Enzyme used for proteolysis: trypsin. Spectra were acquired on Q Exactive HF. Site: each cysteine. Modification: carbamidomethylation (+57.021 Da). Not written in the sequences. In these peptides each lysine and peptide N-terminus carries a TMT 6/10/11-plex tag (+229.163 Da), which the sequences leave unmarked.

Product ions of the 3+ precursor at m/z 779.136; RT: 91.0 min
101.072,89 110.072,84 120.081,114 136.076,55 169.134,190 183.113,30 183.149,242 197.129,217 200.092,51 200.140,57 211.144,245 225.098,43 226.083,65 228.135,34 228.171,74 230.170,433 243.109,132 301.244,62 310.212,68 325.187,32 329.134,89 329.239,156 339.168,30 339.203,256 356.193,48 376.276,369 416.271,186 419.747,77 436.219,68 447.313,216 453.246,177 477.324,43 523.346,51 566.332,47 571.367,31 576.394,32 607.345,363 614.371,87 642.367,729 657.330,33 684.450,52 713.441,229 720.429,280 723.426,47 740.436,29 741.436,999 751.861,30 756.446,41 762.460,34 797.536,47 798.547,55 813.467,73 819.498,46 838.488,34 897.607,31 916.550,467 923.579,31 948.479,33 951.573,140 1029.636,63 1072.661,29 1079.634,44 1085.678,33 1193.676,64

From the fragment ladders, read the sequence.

Neutral precursor mass: 2334.386 Da, from m/z 779.136 at charge 3+.

y series, read from the C-terminus, starting from water plus a proton (19.018):
y1 376.276: +357.258 = K(+229.16)
y2 447.313: +71.037 = A
y3 607.345: +160.032 = C(+57.02)
y4 720.429: +113.084 = L/I
y5 819.498: +99.069 = V
y6 916.550: +97.052 = P
y7 1029.636: +113.086 = L/I
Taking the last y ion from MH+ leaves 1305.76 = an open gap

b ions in order from the N-terminus, measured from a proton (1.007):
b1 329.239: +328.232 = V with the terminal +229.16
b2 416.271: +87.032 = S
b4 642.367: +226.096 = a gap that fits E + P (order open)
b5 741.436: +99.069 = V
b6 838.488: +97.052 = P
b7 951.573: +113.085 = L/I
b8 1079.634: +128.061 = Q
b9 1193.676: +114.042 = N

The complement of y 1029.636 lies 113.09 from b 1193.676: L/I

Result: VS[226.096]VPLQNLLPVLCAK, incomplete where a mass is shown. Each L may be isoleucine.

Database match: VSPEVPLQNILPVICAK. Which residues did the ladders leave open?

PE weighs 226.095, for the gap of 226.096.
The whole peptide comes to 2334.375 Da, against 2334.386 measured.

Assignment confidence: 99%
What each peak is: 376.276: y1 | 447.313: y2 | 607.345: y3 | 720.429: y4 | 819.498: y5 | 916.550: y6 | 1029.636: y7 | 329.239: b1 | 416.271: b2 | 642.367: b4 | 741.436: b5 | 838.488: b6 | 951.573: b7 | 1079.634: b8 | 1193.676: b9 | 723.426: b5-H2O | 301.244: a1 | 614.371: a4 | 713.441: a5 | 923.579: a7 | 169.134: internal-VP-CO | 183.149: internal-PL-CO | 197.129: internal-VP | 200.140: internal-NI-CO | 211.144: internal-PL | 228.135: internal-NI | 243.109: internal-QN | 310.212: internal-VPL | 339.203: internal-PLQ | 356.193: internal-LQN | 453.246: internal-PLQN | 566.332: internal-PLQNI | 101.072: imm. Q | 230.170: whole tag